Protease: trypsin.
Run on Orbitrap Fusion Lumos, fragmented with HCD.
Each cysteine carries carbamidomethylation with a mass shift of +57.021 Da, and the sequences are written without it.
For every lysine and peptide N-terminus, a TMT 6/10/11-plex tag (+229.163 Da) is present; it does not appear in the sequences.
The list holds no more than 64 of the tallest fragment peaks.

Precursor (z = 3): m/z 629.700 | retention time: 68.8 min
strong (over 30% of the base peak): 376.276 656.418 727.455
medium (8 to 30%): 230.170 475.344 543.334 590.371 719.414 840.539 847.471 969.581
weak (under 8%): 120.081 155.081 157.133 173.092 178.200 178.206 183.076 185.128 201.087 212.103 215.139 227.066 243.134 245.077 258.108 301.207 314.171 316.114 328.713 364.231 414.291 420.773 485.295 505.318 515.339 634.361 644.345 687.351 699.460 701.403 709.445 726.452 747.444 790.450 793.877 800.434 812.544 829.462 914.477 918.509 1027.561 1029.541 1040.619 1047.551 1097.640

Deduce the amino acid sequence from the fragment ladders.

The precursor's neutral mass is 1886.078 Da, given m/z 629.700 and charge 3+.

The y series is read from the C-terminus and starts from water plus a proton (19.018):
y1 376.276: +357.258 = K(+229.16)
y2 475.344: +99.068 = V
y3 590.371: +115.027 = D
y4 719.414: +129.043 = E
y5 790.450: +71.036 = A
y6 847.471: +57.021 = G
y7 918.509: +71.038 = A
y8 1047.551: +129.042 = E
How far from the last y ion to MH+? 839.53 = an unresolved gap

Starting from a proton (1.007), the b series reads from the N-terminus:
b1 301.207: +300.200 = A with the terminal +229.16
b2 414.291: +113.084 = L/I
b3 543.334: +129.043 = E
b4 656.418: +113.084 = L/I
b5 727.455: +71.037 = A
b6 840.539: +113.084 = L/I
b7 969.581: +129.042 = E
b8 1040.619: +71.038 = A
b9 1097.640: +57.021 = G

The peptide in the match is ALELAIEAGAEDVK, at 1886.077 Da by calculation. The masses do not tell L from I, so that choice is not read from the ladders.

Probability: 99%
What each peak is:
376.276  y_1 +K
475.344  y_2 +V
590.371  y_3 +D
719.414  y_4 +E
790.450  y_5 +A
847.471  y_6 +G
918.509  y_7 +A
1047.551  y_8 +E
301.207  b_1 +A
414.291  b_2 +L
543.334  b_3 +E
656.418  b_4 +L
727.455  b_5 +A
840.539  b_6 +I
969.581  b_7 +E
1040.619  b_8 +A
1097.640  b_9 +G
701.403  y_4-H2O
829.462  y_6-H2O
1029.541  y_8-H2O
709.445  b_5-H2O
515.339  a_3
699.460  a_5
812.544  a_6
157.133  LA-CO internal
173.092  EA-CO internal
183.076  EA-H2O internal
185.128  LA internal
201.087  EA internal
215.139  LE-CO internal
227.066  ED-H2O internal
243.134  LE internal
245.077  ED internal
258.108  EAG internal
314.171  ELA internal
316.114  AED internal
230.170  cleaved tag